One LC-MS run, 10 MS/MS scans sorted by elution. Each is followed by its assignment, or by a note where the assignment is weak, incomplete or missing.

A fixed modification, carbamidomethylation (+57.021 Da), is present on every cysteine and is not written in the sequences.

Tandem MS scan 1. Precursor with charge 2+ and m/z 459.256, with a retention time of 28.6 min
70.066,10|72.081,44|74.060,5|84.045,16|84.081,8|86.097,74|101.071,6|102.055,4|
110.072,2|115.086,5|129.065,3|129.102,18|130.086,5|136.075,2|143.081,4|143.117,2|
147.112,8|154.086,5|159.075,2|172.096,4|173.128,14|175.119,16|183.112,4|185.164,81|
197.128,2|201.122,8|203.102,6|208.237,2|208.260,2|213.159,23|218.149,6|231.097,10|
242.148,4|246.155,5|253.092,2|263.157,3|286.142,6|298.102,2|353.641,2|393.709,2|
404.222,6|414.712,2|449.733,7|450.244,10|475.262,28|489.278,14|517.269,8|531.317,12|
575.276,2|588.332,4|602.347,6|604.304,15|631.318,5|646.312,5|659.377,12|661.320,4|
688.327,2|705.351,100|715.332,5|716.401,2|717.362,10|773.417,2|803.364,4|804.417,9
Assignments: y1+ (175.119) | y3+ (404.222) | y4+ (475.262) | y5+ (604.304) | y6+ (705.351) | y7+ (804.417) | b2+ (213.159) | y6-NH3+ (688.327) | y7-H2O++ (393.709) | a2+ (185.164) | int VT-CO (173.128) | int VT-H2O (183.112) | int VT (201.122) | int TE-CO (203.102) | int TE (231.097) | immonium V (72.081) | immonium T (74.060) | immonium E-H2O (84.045) | immonium L/I (86.097) | immonium Q (101.071) | immonium E (102.055)
Rank 1: LVTEATQR, probability 0.99
Cleavages seen: 6 of 7 | Organism: Amycolatopsis mediterranei | Measured neutral mass: 916.497 Da | Order not shown by the fragments: T6-Q7

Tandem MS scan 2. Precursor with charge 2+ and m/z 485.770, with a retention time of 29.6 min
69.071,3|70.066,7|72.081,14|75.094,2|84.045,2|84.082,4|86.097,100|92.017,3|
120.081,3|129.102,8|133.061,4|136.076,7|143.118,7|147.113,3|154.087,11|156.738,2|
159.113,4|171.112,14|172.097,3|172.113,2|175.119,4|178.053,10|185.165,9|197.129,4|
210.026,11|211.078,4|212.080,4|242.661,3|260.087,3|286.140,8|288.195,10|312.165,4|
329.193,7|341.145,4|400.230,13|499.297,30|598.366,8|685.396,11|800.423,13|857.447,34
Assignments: y1+ (175.119) | y3+ (329.193) | y4+ (400.230) | y5+ (499.297) | y6+ (598.366) | y7+ (685.396) | y8+ (800.423) | y9+ (857.447) | b2+ (171.112) | b3+ (286.140) | y3-NH3+ (312.165) | a2+ (143.118) | int GDS (260.087) | immonium P (70.066) | immonium V (72.081) | immonium L/I (86.097)
Rank 1: IGDSVVAGPR, probability 0.99
Cleavages seen: 8 of 9 | Organism: Amycolatopsis mediterranei | Measured neutral mass: 969.525 Da | Order not shown by the fragments: G8-P9

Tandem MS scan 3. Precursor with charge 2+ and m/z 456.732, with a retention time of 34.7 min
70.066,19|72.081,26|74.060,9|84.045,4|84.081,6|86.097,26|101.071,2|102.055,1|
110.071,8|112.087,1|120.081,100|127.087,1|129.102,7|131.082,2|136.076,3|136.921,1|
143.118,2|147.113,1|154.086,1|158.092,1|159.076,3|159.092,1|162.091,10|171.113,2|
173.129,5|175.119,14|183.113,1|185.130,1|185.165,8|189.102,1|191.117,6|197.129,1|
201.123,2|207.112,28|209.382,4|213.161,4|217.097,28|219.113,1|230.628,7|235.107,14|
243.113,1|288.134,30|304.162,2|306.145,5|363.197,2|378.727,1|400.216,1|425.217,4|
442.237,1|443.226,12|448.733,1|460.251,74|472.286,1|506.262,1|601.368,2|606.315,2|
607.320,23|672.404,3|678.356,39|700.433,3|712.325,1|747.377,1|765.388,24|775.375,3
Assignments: y1+ (175.119) | y3+ (363.197) | y4+ (460.251) | y4++ (230.628) | y5+ (607.320) | y5++ (304.162) | y6+ (678.356) | y7+ (765.388) | b2+ (235.107) | b3+ (306.145) | y1-NH3+ (158.092) | y4-H2O+ (442.237) | y4-NH3+ (443.226) | y7-H2O+ (747.377) | b2-H2O+ (217.097) | b3-H2O+ (288.134) | a2+ (207.112) | int SA-CO (131.082) | int SA (159.076) | int AF-CO (191.117) | int AF (219.113) | immonium P (70.066) | immonium T (74.060) | immonium R-NH3 (112.087) | immonium F (120.081)
Rank 1: FSAFPSTR, probability 0.99
Cleavages seen: 6 of 7 | Organism: Amycolatopsis mediterranei | Measured neutral mass: 911.449 Da | Order not shown by the fragments: S6-T7

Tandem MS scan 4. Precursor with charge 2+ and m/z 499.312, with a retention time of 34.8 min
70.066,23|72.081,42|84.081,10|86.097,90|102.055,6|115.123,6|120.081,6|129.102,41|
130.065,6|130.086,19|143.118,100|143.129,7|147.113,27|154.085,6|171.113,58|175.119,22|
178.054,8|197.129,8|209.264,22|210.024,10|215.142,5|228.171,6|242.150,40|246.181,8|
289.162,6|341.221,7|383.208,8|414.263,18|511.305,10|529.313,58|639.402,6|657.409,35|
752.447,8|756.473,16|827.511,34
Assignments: y1+ (147.113) | y2+ (246.181) | y4+ (529.313) | y5+ (657.409) | y6+ (756.473) | y7+ (827.511) | y7++ (414.263) | b2+ (171.113) | b3+ (242.150) | b4+ (341.221) | b7+ (752.447) | y1-H2O+ (129.102) | y1-NH3+ (130.086) | y2-H2O+ (228.171) | y4-H2O+ (511.305) | a2+ (143.118) | int PWV (383.208) | immonium P (70.066) | immonium V (72.081) | immonium K-NH3 (84.081) | immonium L/I (86.097)
Rank 1: GLAVKPWVK, probability 0.99
Cleavages seen: 6 of 8 | Organism: Amycolatopsis mediterranei | Measured neutral mass: 996.609 Da | Order not shown by the fragments: G1-L2, P6-W7

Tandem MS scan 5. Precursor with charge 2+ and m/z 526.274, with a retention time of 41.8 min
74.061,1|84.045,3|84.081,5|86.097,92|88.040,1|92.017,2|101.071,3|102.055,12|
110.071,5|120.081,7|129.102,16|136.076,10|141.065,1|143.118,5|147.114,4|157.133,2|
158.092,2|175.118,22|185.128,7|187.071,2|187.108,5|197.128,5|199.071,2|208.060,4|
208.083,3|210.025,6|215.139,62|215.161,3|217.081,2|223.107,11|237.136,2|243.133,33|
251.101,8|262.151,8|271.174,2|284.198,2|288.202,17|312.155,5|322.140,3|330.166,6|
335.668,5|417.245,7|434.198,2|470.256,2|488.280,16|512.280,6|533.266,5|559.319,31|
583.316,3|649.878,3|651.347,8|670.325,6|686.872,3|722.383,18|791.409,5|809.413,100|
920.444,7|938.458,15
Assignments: y1+ (175.118) | y2+ (288.202) | y3+ (417.245) | y4+ (488.280) | y5+ (559.319) | y6+ (722.383) | y7+ (809.413) | y8+ (938.458) | b2+ (243.133) | b3+ (330.166) | y1-NH3+ (158.092) | y2-NH3+ (271.174) | y7-H2O+ (791.409) | y8-H2O+ (920.444) | b3-H2O+ (312.155) | a2+ (215.139) | int ES-H2O (199.071) | int ES (217.081) | int SY-CO (223.107) | int SY (251.101) | int SYA (322.140) | immonium E-H2O (84.045) | immonium L/I (86.097) | immonium E (102.055) | immonium Y (136.076)
Rank 1: LESYAAELR, probability 0.99
Cleavages seen: 8 of 8 | Organism: Amycolatopsis mediterranei | Measured neutral mass: 1050.533 Da | Order not shown by the fragments: none

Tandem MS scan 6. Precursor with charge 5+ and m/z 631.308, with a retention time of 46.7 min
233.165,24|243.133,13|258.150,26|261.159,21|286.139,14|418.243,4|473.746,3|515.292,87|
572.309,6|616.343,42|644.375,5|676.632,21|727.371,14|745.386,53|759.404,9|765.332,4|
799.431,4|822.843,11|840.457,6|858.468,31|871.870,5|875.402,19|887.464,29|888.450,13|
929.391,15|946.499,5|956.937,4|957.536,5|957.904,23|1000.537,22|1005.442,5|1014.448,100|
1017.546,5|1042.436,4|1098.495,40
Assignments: y4+ (418.243) | y5+ (515.292) | y5++ (258.150) | y6+ (616.343) | y7+ (745.386) | y8+ (858.468) | y9+ (957.536) | b3+ (286.139) | b16++ (875.402) | b17++ (956.937) | b18++ (1014.448) | b18+++ (676.632) | b20++ (1098.495) | y7-H2O+ (727.371) | y8-H2O+ (840.457) | b18-H2O++ (1005.442) | int LE (243.133)
Rank 1: LGDVDGLYHHHYGLGDYDPAVLETPAATR, probability 0.90
Cleavages seen: 10 of 28 | Organism: Amycolatopsis mediterranei | Measured neutral mass: 3151.504 Da | Order not shown by the fragments: L1-D3, V4-D16, P19-A20, A26-R29
Likely interfering peptide: FLIGADGEVLAR, charge 2, m/z 630.85; its peaks: b2+ (261.159) | y6+ (644.375) | y7+ (759.404) | y9+ (887.464) | y10+ (1000.537)

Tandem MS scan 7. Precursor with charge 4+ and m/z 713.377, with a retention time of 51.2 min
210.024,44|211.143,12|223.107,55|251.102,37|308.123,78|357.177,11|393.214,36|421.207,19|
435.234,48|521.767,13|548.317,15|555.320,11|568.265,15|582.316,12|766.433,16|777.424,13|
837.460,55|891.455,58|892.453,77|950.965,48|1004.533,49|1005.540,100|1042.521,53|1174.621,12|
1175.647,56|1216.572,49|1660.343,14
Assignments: y5+ (555.320) | y9+ (1042.521) | y9++ (521.767) | y11+ (1216.572) | y19++ (950.965) | b5+ (582.316) | b7+ (766.433) | b8+ (837.460)
Rank 1: ELEPLIAALPSATGATVSSPQFDTHAVK, probability 0.90
Cleavages seen: 7 of 27 | Organism: Amycolatopsis mediterranei | Measured neutral mass: 2849.479 Da | Order not shown by the fragments: E1-L5, I6-A7, P10-V17, P20-D23, T24-K28
Likely interfering peptide: SYGIIDEVLPYR, charge 2, m/z 712.88; its peaks: b2+ (251.102) | b3+ (308.123) | b4+ (421.207) | y3+ (435.234) | y4+ (548.317) | y7+ (891.455) | y8+ (1004.533)

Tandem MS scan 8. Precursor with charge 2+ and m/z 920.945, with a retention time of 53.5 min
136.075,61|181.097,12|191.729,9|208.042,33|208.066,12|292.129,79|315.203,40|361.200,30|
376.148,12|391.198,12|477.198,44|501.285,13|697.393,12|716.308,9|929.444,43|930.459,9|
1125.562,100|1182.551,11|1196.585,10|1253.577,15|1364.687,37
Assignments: y2+ (361.200) | y8+ (929.444) | y10+ (1125.562) | y11+ (1196.585) | y13+ (1364.687) | b4+ (477.198) | b2-H2O+ (181.097) | int PYD (376.148) | immonium Y (136.075)
Rank 1: TPYDPAAPVPGGIEDWR, probability 0.90
Cleavages seen: 5 of 16 | Organism: Amycolatopsis mediterranei | Measured neutral mass: 1839.875 Da | Order not shown by the fragments: T1-D4, P5-A6, P8-V9, P10-D15, W16-R17

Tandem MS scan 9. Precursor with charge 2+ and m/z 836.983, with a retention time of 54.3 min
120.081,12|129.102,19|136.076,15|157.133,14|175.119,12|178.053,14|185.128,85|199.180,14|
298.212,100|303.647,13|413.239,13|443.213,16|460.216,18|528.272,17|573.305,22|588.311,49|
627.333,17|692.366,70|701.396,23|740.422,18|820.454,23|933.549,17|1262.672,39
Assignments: y7+ (692.366) | y8+ (820.454) | y9+ (933.549) | y12+ (1262.672) | b2+ (185.128) | b3+ (298.212) | b7+ (740.422) | a2+ (157.133) | int ALID (413.239) | int IDDV (443.213) | int PGYAAL (573.305) | immonium Y (136.076)
Rank 1: LALIDDVIKPGYAALT, probability 0.90
Cleavages seen: 6 of 15 | Organism: Amycolatopsis mediterranei | Measured neutral mass: 1671.951 Da | Order not shown by the fragments: L1-A2, D5-V7, P10-T16

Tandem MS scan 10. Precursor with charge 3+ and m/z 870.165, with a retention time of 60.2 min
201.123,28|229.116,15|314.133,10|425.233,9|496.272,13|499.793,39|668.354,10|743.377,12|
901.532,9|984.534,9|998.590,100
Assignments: y9+ (901.532) | y10+ (998.590) | y10++ (499.793) | b2+ (229.116) | b4-H2O+ (425.233) | b5-H2O+ (496.272) | a2+ (201.123) | int PSE (314.133)
Rank 1: DIITALQLDTKLDGIPSEVLAAALK, probability 0.60; something else, probability 0.40
Measured neutral mass: 2607.473 Da

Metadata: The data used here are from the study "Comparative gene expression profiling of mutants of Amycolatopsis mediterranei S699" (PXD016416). The sample was taken from Amycolatopsis mediterranei S699. The sample: material: cells. The digest was prepared with trypsin. The experiment used Q Exactive as its mass spectrometer.